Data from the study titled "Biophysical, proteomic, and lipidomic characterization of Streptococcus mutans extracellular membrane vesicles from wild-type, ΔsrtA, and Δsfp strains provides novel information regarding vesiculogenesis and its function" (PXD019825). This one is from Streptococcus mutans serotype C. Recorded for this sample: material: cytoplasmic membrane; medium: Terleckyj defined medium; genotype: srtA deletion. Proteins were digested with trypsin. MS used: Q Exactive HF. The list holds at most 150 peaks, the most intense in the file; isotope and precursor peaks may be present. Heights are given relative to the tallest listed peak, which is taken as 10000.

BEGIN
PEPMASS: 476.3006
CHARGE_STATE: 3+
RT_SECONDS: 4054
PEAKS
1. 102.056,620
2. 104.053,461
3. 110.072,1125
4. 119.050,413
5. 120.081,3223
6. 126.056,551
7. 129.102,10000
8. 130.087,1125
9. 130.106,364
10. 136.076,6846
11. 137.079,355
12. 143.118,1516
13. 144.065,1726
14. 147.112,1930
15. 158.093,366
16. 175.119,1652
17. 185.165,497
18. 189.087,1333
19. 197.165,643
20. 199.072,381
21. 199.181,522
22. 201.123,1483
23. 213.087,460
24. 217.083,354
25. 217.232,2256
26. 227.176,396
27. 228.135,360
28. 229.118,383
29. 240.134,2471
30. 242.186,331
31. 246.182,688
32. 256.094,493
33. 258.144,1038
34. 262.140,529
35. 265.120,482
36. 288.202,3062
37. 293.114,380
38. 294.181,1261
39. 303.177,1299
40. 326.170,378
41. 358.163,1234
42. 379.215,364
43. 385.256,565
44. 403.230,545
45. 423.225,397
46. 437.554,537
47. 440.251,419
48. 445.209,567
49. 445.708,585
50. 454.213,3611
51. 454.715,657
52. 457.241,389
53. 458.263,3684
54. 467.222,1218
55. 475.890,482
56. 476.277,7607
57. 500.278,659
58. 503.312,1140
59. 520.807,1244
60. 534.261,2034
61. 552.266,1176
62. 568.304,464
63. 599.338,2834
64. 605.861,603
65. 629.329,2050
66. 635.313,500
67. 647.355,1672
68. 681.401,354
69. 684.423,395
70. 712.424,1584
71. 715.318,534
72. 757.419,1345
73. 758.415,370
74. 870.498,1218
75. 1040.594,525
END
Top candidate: KLLLEDLVLKDK
Estimated confidence: highly likely
Runners-up: n/a
PTMs: none
Calculated monoisotopic mass: 1425.8807 Da
Precursor mass error: -0.5 ppm
Matched intensity: 19%
Backbone bonds with an ion: 5 of 11
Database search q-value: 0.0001
Precursor neutral mass: 1425.880 Da
Order not fixed by the main ion series: K1-L2, L3-D6, L7-V8, L9-K10
Ion assignments:
mz,ion
129.102,y1-H2O
147.112,y1
712.424,b6
503.312,y4
130.087,y1-NH3
102.056,immonium E
262.140,y2
684.423,a6
130.106,y1-H2O iso1
242.186,b2